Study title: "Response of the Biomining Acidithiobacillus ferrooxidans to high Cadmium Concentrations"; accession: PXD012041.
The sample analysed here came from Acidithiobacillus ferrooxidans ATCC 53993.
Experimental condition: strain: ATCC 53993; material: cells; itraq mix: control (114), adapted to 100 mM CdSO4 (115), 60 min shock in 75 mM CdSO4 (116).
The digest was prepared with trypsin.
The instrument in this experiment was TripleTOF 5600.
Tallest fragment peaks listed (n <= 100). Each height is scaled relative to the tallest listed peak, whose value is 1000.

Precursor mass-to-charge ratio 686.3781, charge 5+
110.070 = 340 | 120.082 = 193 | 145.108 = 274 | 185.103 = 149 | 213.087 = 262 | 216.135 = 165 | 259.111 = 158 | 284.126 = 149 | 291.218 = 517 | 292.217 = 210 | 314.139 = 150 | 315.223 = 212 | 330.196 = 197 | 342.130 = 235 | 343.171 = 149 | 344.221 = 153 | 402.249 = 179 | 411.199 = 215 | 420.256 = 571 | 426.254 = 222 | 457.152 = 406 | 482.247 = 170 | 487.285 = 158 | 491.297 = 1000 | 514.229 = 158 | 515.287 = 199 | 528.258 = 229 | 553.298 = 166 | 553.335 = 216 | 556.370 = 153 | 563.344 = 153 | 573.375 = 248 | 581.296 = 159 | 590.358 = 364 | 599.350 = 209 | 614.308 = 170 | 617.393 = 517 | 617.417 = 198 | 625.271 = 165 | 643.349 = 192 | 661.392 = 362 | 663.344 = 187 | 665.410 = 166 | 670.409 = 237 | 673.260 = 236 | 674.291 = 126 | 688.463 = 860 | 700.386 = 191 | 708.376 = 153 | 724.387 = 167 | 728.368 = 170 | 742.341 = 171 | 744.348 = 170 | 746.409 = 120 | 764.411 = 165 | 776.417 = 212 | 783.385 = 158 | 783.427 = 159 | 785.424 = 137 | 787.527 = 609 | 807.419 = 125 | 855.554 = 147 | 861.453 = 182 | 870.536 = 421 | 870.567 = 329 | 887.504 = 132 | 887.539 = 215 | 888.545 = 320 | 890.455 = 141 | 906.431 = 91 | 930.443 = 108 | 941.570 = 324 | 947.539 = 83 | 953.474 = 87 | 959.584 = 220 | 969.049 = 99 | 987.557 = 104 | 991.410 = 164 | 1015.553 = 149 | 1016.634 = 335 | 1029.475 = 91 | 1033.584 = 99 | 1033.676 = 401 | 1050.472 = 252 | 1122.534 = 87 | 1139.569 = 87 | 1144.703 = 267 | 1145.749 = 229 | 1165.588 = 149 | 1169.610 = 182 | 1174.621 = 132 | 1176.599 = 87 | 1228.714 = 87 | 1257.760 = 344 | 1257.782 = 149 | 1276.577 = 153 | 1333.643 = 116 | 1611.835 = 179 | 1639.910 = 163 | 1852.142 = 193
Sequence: [iTRAQ4plex]-K[iTRAQ4plex]VTAVTAGQLASSHVITAAPDEDTDAVAEK[iTRAQ4plex] (high)
Modifications: an iTRAQ 4-plex tag on the N-terminus, an iTRAQ 4-plex tag on K1 and an iTRAQ 4-plex tag on K30
Error: +9.7 ppm
Cleavages seen: 14 of 29
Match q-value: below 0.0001
From protein: CBS domain-containing protein (DN052_16140, A0A2W1KK68)
Residues the ladder does not order: K1-T3, T6-G8, A11-H14, V15-A19, P20-T24
Peak identities:
- 291.218: y1 +K[iTRAQ4plex]
- 420.256: y2 +E
- 491.297: y3 +A
- 590.358: y4 +V
- 661.392: y5 +A
- 776.417: y6 +D
- 1333.643: y11
- 617.417: b3 +[iTRAQ4plex]-K[iTRAQ4plex]VT
- 688.463: b4 +A
- 787.527: b5 +V
- 1016.634: b8 +TAG
- 1144.703: b9 +Q
- 1257.782: b10 +L
- 1639.910: b14
- 402.249: y2-H2O
- 870.567: b6-H2O
- 284.126: int(APD)
- 342.130: int(PDE)
- 411.199: int(SSHV)
- 110.070: immonium H
- 145.108: tag ion